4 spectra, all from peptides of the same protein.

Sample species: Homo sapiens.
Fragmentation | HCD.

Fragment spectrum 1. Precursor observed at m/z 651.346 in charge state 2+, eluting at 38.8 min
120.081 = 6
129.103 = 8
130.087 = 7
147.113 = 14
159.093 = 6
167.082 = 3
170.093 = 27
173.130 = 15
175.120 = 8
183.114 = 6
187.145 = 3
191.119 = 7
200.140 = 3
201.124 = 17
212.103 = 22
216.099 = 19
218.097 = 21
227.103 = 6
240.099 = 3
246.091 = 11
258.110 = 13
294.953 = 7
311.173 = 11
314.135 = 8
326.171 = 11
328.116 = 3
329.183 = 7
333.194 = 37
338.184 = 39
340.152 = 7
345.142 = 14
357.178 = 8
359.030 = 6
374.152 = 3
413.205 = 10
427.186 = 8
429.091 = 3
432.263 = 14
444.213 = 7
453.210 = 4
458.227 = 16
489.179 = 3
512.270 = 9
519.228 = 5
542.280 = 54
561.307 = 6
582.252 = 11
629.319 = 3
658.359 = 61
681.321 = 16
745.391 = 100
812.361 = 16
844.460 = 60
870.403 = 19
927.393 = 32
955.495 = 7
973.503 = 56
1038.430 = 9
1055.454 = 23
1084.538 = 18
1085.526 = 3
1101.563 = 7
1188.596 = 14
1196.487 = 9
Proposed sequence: LSQEVSPEVWK, very high
Identified fragments:
* 147.113 = y1+
* 333.194 = y2+
* 432.263 = y3+
* 561.307 = y4+
* 658.359 = y5+
* 745.391 = y6+
* 844.460 = y7+
* 973.503 = y8+
* 1101.563 = y9+
* 1188.596 = y10+
* 201.124 = b2+
* 329.183 = b3+
* 458.227 = b4+
* 129.103 = y1-H2O+
* 130.087 = y1-NH3+
* 955.495 = y8-H2O+
* 1084.538 = y9-NH3+
* 542.280 = y9-H2O++
* 183.114 = b2-H2O+
* 311.173 = b3-H2O+
* 173.130 = a2+
* 216.099 = int SQ
* 227.103 = int PE
* 240.099 = int QE-H2O
* 258.110 = int QE
* 314.135 = int SPE
* 326.171 = int PEV
* 345.142 = int SQE
* 357.178 = int QEV
* 413.205 = int EVSP
* 444.213 = int SQEV
* 159.093 = imm(W)

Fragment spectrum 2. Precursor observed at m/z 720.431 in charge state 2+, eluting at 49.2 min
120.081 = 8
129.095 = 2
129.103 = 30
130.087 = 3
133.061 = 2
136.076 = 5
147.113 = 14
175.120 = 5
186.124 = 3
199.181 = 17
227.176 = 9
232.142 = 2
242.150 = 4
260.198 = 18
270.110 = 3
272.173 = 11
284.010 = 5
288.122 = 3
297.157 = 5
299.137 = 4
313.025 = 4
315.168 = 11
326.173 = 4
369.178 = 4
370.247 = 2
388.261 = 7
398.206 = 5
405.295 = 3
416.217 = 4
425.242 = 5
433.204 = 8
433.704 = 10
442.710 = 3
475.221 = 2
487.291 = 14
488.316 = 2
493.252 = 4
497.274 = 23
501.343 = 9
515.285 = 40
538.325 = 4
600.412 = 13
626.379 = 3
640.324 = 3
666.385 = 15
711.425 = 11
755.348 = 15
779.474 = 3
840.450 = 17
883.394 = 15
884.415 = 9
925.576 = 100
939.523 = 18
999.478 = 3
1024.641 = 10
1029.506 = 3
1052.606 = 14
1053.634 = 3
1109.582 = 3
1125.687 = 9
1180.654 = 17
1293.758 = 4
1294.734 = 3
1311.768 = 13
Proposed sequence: KGETVPLDVLQIK, very high
Identified fragments:
* 147.113 = y1+
* 260.198 = y2+
* 388.261 = y3+
* 501.343 = y4+
* 600.412 = y5+
* 925.576 = y8+
* 1024.641 = y9+
* 1125.687 = y10+
* 1311.768 = y12+
* 186.124 = b2+
* 315.168 = b3+
* 416.217 = b4+
* 515.285 = b5+
* 840.450 = b8+
* 939.523 = b9+
* 1052.606 = b10+
* 1180.654 = b11+
* 1293.758 = b12+
* 129.103 = y1-H2O+
* 130.087 = y1-NH3+
* 370.247 = y3-H2O+
* 1294.734 = y12-NH3+
* 297.157 = b3-H2O+
* 398.206 = b4-H2O+
* 497.274 = b5-H2O+
* 487.291 = a5+
* 711.425 = parent-H2O++
* 242.150 = int LQ
* 270.110 = int GET-H2O
* 288.122 = int GET
* 326.173 = int PLD
* 425.242 = int VPLD
* 538.325 = int PLDVL
* 666.385 = int PLDVLQ

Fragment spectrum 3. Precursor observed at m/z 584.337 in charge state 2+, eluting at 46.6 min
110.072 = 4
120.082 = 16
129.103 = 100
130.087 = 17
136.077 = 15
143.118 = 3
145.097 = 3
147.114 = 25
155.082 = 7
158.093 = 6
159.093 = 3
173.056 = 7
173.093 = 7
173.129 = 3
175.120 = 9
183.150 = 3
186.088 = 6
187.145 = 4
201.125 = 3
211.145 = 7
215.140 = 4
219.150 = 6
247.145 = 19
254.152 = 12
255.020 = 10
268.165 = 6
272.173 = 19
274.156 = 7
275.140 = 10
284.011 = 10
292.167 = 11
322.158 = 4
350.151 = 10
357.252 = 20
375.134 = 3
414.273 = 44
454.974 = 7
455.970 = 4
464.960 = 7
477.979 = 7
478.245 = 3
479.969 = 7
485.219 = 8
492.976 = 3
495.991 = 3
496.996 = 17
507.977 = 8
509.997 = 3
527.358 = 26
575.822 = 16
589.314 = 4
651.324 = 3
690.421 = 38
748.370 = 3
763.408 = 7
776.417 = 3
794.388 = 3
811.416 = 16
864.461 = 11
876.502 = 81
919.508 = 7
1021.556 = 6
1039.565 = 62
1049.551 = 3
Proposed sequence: KYWYLGPLK, very high
Identified fragments:
* 147.114 = y1+
* 357.252 = y3+
* 414.273 = y4+
* 527.358 = y5+
* 690.421 = y6+
* 876.502 = y7+
* 1039.565 = y8+
* 292.167 = b2+
* 478.245 = b3+
* 811.416 = b6+
* 1021.556 = b8+
* 129.103 = y1-H2O+
* 130.087 = y1-NH3+
* 274.156 = b2-H2O+
* 275.140 = b2-NH3+
* 794.388 = b6-NH3+
* 575.822 = parent-NH3++
* 155.082 = int GP
* 183.150 = int PL-CO
* 211.145 = int PL
* 268.165 = int LGP
* 322.158 = int YW-CO
* 350.151 = int YW
* 136.077 = imm(Y)
* 159.093 = imm(W)

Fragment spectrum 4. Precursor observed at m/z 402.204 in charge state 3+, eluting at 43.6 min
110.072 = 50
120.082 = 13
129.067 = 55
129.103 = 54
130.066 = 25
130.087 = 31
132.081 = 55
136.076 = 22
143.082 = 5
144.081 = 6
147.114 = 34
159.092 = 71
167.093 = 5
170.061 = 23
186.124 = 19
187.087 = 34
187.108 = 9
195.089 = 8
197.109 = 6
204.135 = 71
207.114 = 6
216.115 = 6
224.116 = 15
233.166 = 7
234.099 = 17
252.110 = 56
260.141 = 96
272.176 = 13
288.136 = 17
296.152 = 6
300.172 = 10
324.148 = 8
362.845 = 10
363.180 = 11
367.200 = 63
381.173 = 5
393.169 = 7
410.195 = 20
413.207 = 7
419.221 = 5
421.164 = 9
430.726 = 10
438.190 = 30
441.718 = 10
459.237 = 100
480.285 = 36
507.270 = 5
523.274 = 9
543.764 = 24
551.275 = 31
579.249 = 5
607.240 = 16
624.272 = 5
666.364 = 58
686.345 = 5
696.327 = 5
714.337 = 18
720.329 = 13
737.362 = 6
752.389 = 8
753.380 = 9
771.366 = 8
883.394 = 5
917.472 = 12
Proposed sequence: TWGGHWLYGK, very high
Identified fragments:
* 147.114 = y1+
* 204.135 = y2+
* 367.200 = y3+
* 480.285 = y4+
* 666.364 = y5+
* 430.726 = y7++
* 917.472 = y8+
* 459.237 = y8++
* 288.136 = b2+
* 129.103 = y1-H2O+
* 130.087 = y1-NH3+
* 186.124 = y2-H2O+
* 187.108 = y2-NH3+
* 543.764 = y9-NH3++
* 260.141 = a2+
* 167.093 = int GH-CO
* 195.089 = int GH
* 252.110 = int GGH
* 272.176 = int WL-CO
* 296.152 = int HW-CO
* 300.172 = int WL
* 324.148 = int HW
* 438.190 = int WGGH
* 110.072 = imm(H)
* 136.076 = imm(Y)
* 159.092 = imm(W)

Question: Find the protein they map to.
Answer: Acylglycerol kinase, mitochondrial (AGK, Q53H12).

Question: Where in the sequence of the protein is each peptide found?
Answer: TWGGHWLYGK (23-32), KGETVPLDVLQIK (184-196), KYWYLGPLK (223-231), LSQEVSPEVWK (294-304).

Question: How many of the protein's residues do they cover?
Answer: They cover 43 of 422 residues (10%).